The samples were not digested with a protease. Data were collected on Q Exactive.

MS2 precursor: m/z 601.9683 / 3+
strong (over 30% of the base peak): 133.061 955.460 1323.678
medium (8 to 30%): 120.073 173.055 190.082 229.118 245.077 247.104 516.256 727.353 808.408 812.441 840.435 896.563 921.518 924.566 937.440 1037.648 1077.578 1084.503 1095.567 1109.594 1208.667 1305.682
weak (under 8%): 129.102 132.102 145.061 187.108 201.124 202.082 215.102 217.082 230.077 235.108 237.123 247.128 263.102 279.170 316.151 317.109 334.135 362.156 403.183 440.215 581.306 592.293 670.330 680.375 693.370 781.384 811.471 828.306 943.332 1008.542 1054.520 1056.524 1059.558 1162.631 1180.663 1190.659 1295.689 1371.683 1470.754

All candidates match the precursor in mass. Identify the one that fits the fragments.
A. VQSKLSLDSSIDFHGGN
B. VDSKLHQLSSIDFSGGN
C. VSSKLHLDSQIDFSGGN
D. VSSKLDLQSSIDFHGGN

VDSKLHQLSSIDFSGGN, candidate B.

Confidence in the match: confident
Peak annotations: 133.061 [y1+], 190.082 [y2+], 247.104 [y3+], 334.135 [y4+], 215.102 [b2+], 680.375 [b6+], 921.518 [b8+], 1008.542 [b9+], 1095.567 [b10+], 1208.667 [b11+], 1323.678 [b12+], 1470.754 [b13+], 173.055 [y2-NH3+], 230.077 [y3-NH3+], 317.109 [y4-NH3+], 1077.578 [b10-H2O+], 1190.659 [b11-H2O+], 1305.682 [b12-H2O+], 187.108 [a2+], 1180.663 [a11+], 1295.689 [a12+], 145.061 [int SG], 201.124 [int LS], 202.082 [int SGG], 229.118 [int ID], 235.108 [int FS], 263.102 [int DF], 316.151 [int SID], 403.183 [int SSID]